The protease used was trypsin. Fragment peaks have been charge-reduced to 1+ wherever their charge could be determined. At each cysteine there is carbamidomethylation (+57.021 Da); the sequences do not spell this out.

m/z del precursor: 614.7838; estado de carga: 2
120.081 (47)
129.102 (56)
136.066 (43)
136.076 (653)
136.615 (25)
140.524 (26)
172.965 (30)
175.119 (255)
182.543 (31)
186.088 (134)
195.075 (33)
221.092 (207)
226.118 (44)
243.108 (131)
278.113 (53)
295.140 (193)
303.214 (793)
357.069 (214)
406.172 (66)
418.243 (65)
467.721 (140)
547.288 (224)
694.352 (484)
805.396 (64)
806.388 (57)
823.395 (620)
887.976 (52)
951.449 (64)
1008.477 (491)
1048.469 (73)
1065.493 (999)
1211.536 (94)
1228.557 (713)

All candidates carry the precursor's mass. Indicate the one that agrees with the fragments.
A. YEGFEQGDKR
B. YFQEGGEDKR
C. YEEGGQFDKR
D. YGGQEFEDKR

D
Counting the matched b and y ions gives 4 for A, 5 for B, 4 for C and 12 for D.

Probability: 99%
Interpreted peaks:
mz,ion
175.119,y(1) +R
303.214,y(2) +K
418.243,y(3) +D
547.288,y(4) +E
694.352,y(5) +F
823.395,y(6) +E
951.449,y(7) +Q
1008.477,y(8) +G
1065.493,y(9) +G
221.092,b(2) +YG
278.113,b(3) +G
406.172,b(4) +Q
467.721,y(7)-NH3²⁺
1048.469,y(9)-NH3
1228.557,p
186.088,GQ internal
243.108,GGQ internal
120.081,immonium F
136.076,immonium Y